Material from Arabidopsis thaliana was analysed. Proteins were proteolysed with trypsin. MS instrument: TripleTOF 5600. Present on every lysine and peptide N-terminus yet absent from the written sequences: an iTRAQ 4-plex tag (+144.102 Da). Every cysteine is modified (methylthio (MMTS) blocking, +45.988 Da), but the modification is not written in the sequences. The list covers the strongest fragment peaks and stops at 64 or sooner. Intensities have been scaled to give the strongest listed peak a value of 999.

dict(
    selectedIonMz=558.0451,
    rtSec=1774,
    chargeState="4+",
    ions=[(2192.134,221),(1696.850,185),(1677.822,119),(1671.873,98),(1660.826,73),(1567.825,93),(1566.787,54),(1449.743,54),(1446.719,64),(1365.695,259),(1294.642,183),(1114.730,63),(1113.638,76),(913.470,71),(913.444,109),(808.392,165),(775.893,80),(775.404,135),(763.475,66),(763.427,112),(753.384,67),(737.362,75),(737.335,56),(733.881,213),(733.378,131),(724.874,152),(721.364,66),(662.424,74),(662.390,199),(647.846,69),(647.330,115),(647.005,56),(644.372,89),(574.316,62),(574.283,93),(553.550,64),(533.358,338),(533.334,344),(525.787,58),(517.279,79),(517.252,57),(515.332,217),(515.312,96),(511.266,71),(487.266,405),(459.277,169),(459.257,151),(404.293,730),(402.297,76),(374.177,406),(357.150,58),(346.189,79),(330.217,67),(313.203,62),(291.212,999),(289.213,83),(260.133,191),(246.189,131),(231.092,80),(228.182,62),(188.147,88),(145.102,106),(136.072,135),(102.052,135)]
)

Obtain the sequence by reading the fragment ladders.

The precursor at m/z 558.0451 with charge 4+ has a neutral mass of 2228.151 Da.

y series, reading in from the C-terminus, initial value water plus a proton (19.018):
y1 291.212: +272.194 = K(+144.10)
y2 404.293: +113.081 = L/I
y3 533.334: +129.041 = E
y4 662.390: +129.056 = E
y5 763.427: +101.037 = T
y? 1671.873: +908.446 = a gap, not read here
Subtract the last y ion from the whole peptide (MH+): 557.29 = a gap, not read here

b ladder (N-terminus first), start = proton (1.007):
b1 260.133: +259.126 = D with the terminal +144.10
b2 374.177: +114.044 = N
b3 487.266: +113.089 = L/I
b5 721.364: +234.098 = a gap that could be A + Y, or F + S, or H + P
b? 1294.642: +573.278 = a gap, not read here
b? 1365.695: +71.053 = A
b? 1696.850: +331.155 = a gap, not read here
Remaining mass between the last b ion and MH+ - H2O: 514.30 = a gap, not read here

From b 487.266, y 1671.873 and the neutral mass: 71.03 = A
From b 721.364, y 1671.873 and the neutral mass: 163.07 = Y
From b 1365.695, y 763.427 and the neutral mass: 101.04 = T

Reading, N- to C-terminus: DNLAY[gap 573.278]ATTEELK (unresolved stretches are given as masses). L is written for L/I.

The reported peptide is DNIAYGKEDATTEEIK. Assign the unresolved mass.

573.278 = GK(itraq4)ED (calculated 573.288)
The whole peptide comes to 2228.154 Da, against 2228.151 measured.

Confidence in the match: very high
Matched peaks:
291.21	y1
404.29	y2
533.33	y3
662.39	y4
763.43	y5
1671.87	y12
260.13	b1
374.18	b2
487.27	b3
721.36	b5
525.79	b7²⁺
1294.64	b9
1365.70	b10
733.88	b11²⁺
1696.85	b13
913.44	b14²⁺
515.33	y3-H2O
644.37	y4-H2O
459.26	y7-H2O²⁺
357.15	b2-NH3
517.28	b7-NH3²⁺
724.87	b11-H2O²⁺
775.40	b12-H2O²⁺
775.89	b12-NH3²⁺
346.19	a2
459.28	a3
553.55	precursor-H2O⁴⁺